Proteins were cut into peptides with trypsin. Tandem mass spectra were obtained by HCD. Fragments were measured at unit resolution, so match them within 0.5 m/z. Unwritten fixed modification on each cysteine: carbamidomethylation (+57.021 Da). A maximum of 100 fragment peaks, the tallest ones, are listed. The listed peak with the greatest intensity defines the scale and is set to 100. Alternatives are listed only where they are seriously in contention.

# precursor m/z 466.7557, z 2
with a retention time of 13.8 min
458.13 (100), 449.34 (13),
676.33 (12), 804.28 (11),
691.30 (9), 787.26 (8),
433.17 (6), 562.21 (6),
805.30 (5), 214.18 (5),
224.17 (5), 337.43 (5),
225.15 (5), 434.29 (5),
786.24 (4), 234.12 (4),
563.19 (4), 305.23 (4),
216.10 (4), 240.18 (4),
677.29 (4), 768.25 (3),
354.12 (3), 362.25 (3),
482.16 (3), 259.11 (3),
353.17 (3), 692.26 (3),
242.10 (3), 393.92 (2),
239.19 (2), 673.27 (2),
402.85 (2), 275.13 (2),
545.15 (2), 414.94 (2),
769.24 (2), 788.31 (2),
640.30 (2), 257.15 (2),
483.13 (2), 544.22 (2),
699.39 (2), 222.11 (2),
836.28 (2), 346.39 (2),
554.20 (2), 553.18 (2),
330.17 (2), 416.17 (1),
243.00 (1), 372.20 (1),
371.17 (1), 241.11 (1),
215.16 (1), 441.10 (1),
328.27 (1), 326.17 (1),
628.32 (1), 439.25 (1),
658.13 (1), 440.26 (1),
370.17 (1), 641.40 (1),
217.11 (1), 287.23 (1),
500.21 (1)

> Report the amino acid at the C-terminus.
Lysine (K)

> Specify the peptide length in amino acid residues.
Length: 8 residues.

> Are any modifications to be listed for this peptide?
No, none.

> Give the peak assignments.
458.13: prec-H2O^2, 804.28: y7, 691.30: y6, 787.26: y7-NH3, 433.17: y4, 562.21: y5, 805.30: y7+i, 214.18: a2, 224.17: b2-H2O, 768.25: b7-H2O, 354.12: b3-NH3, 362.25: y3, 482.16: b4-H2O, 353.17: b3-H2O, 692.26: y6+i, 242.10: b2, 673.27: y6-H2O, 275.13: y2, 545.15: y5-NH3, 788.31: y7-NH3+i

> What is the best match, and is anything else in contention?
QLEEASKK, 98%

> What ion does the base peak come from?
The m/z 458.13 peak is prec-H2O^2, meaning the whole peptide after loss of water.

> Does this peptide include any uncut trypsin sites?
Total missed: 1 (after K7).

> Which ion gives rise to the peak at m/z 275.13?
It is y2 at m/z 275.13: the last 2 residues (KK), charge 1+.